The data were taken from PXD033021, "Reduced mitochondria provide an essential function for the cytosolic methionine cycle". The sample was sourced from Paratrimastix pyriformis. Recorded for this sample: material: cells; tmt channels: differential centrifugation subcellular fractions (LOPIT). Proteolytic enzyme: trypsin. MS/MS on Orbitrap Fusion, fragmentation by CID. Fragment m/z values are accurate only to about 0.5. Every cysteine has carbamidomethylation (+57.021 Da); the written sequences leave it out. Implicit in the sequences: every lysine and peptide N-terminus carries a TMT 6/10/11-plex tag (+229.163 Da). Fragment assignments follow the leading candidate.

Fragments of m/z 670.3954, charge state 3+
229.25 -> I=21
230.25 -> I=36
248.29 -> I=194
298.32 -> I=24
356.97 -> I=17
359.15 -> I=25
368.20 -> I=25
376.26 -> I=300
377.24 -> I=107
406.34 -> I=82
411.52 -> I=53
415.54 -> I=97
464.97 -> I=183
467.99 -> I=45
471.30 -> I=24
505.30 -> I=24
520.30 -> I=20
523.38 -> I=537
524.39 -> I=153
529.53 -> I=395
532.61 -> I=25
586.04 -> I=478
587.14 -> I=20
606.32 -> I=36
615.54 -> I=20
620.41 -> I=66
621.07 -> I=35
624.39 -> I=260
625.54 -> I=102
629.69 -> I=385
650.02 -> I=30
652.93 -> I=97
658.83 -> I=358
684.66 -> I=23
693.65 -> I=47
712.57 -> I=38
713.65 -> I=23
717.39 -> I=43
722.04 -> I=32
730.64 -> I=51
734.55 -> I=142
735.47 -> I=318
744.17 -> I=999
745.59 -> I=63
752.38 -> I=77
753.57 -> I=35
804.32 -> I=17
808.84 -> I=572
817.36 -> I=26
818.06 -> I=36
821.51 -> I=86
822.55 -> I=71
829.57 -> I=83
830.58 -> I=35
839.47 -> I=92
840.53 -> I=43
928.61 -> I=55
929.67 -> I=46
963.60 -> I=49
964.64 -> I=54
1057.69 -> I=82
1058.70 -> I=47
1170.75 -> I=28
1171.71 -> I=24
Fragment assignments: 376.26 is y(1), 523.38 is y(2), 624.39 is y(3), 752.38 is y(4), 839.47 is y(5), 471.30 is b(3), 829.57 is b(7), 415.54 is b(7)^2, 928.61 is b(8), 464.97 is b(8)^2, 1057.69 is b(9), 529.53 is b(9)^2, 1170.75 is b(10), 586.04 is b(10)^2, 629.69 is b(11)^2, 744.17 is b(13)^2, 606.32 is y(3)-H2O, 734.55 is y(4)-H2O, 821.51 is y(5)-H2O, 406.34 is b(7)-H2O^2, 520.30 is b(9)-H2O^2, 620.41 is b(11)-H2O^2, 377.24 is y(1) isotope, 524.39 is y(2) isotope, 625.54 is y(3) isotope, 753.57 is y(4) isotope, 830.58 is b(7) isotope, 840.53 is y(5) isotope, 1058.70 is b(9) isotope, 1171.71 is b(10) isotope
Likeliest peptide: VAATGTVVELSQTFK
Confidence: 0.99
Modifications: only the fixed ones; Formula: C85[13C]8H155N19[15N]2O27; Intensity explained: 66%; Cleavages seen: 9 of 14; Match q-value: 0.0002; From protein: Ribosome biogenesis protein BMS1 (PAPYR_7840, A0ABQ8UEF3); Order not shown by the fragments: V1-A3, T4-V7